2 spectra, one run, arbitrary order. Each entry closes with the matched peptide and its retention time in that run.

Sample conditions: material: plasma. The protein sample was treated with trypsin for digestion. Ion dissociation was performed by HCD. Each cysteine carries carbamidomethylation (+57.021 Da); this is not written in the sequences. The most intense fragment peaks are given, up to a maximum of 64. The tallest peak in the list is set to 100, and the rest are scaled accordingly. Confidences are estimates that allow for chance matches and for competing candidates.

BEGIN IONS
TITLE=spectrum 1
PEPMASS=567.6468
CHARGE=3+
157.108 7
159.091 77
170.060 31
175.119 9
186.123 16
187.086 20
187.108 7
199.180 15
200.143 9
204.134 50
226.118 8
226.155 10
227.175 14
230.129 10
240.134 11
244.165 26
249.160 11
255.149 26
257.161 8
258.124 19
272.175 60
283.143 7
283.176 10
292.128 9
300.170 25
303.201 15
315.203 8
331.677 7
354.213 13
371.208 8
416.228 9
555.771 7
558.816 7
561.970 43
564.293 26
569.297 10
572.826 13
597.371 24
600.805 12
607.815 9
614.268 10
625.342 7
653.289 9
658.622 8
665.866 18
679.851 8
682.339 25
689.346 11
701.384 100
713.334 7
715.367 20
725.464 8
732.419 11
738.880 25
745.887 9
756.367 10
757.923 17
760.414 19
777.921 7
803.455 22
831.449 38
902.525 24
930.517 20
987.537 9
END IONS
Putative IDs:
#1 WLAWYQQKPGKAPK (99%)
Labelled peaks: 244.165 = y2+; 315.203 = y3+; 597.371 = y6+; 725.464 = y7+; 572.826 = y10++; 665.866 = y11++; 701.384 = y12++; 757.923 = y13++; 300.170 = b2+; 371.208 = b3+; 777.921 = b13++; 226.155 = y2-H2O+; 272.175 = a2+; 561.970 = precursor-NH3+++; 257.161 = internal-GKA; 283.176 = internal-KPG; 354.213 = internal-QKP; 159.091 = immonium W
Elution time: 26.4 minutes

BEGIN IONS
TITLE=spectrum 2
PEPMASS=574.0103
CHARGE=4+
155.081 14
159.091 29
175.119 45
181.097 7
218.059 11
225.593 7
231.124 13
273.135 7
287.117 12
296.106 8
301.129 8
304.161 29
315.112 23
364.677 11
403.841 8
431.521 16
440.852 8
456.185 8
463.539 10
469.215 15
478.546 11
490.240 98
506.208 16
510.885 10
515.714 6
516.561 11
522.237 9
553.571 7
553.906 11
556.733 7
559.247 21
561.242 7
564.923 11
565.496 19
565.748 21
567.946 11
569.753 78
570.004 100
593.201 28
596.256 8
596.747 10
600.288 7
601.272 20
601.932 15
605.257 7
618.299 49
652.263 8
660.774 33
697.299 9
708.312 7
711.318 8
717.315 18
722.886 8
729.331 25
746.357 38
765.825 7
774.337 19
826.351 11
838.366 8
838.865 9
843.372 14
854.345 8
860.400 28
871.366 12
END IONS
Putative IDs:
#1 PGCYDNGKHYQINQQWER (99%)
Labelled peaks: 175.119 = y1+; 304.161 = y2+; 490.240 = y3+; 618.299 = y4+; 746.357 = y5+; 860.400 = y6+; 155.081 = b2+; 315.112 = b3+; 593.201 = b5+; 596.747 = b10++; 660.774 = b11++; 440.852 = b11+++; 717.315 = b12++; 478.546 = b12+++; 774.337 = b13++; 516.561 = b13+++; 838.366 = b14++; 559.247 = b14+++; 601.932 = b15+++; 600.288 = y4-H2O+; 601.272 = y4-NH3+; 729.331 = y5-NH3+; 364.677 = y5-H2O++; 843.372 = y6-NH3+; 506.208 = b9-H2O++; 652.263 = b11-NH3++; 708.312 = b12-H2O++; 765.825 = b13-NH3++; 287.117 = a3+; 569.753 = precursor-NH3++++; 218.059 = internal-GC; 273.135 = internal-HY-CO; 301.129 = internal-HY; 159.091 = immonium W; 570.004 = precursor-NH3++++ isotope; 838.865 = b14++ isotope
Elution time: 23.1 minutes